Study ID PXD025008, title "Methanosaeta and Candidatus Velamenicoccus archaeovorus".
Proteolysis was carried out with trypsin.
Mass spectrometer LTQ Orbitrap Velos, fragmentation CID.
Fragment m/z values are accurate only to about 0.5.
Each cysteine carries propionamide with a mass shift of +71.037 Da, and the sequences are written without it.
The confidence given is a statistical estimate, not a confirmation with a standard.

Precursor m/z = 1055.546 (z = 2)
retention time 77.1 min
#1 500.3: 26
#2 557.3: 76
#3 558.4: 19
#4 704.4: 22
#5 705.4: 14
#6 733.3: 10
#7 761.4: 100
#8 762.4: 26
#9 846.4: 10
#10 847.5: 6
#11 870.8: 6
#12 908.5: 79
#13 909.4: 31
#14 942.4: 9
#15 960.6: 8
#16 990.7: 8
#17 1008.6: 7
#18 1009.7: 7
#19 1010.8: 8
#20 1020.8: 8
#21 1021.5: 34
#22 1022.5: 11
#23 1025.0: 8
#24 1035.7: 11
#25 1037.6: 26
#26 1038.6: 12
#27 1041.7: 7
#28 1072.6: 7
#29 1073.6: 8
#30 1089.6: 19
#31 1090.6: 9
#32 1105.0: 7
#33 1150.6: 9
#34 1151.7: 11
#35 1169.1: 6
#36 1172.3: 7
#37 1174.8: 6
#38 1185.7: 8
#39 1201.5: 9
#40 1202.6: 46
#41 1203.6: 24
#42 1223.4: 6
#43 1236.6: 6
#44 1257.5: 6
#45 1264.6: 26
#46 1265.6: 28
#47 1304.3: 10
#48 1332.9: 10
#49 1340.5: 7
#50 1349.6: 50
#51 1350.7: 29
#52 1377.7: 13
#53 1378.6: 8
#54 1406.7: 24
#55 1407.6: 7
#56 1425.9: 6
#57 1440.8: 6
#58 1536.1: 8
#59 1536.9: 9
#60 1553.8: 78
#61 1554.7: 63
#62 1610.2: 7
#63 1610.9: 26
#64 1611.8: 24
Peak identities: y4 at 500.3 | y5 +G at 557.3 | y6 +F at 704.4 | y7 +G at 761.4 | y8 +F at 908.5 | y9 +I at 1021.5 | y10 +E at 1150.6 | y11 +N at 1264.6 | y12 +I at 1377.7 | b6 at 733.3 | b7 +I at 846.4 | b8 +N at 960.6 | b9 +E at 1089.6 | b10 +I at 1202.6 | b11 +F at 1349.6 | b12 +G at 1406.7 | b13 +F at 1553.8 | b14 +G at 1610.9 | b8-H2O at 942.4 | b9-NH3 at 1072.6 | y5 iso1 at 558.4 | y7 iso1 at 762.4 | b7 iso1 at 847.5 | y8 iso1 at 909.4 | y9 iso1 at 1022.5 | b9 iso1 at 1090.6 | b10 iso1 at 1203.6 | b11 iso1 at 1350.7 | y12 iso1 at 1378.6 | b12 iso1 at 1407.6 | b13 iso1 at 1554.7 | b14 iso1 at 1611.8
Likeliest peptide: YIVEEVINEIFGFGPIDR 0.99
Calculated monoisotopic mass: 2109.0783 Da
Cleavages seen: 9 of 17
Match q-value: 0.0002
Observed mass: 2109.077 Da
Residues the ladder does not order: Y1-V6, P15-R18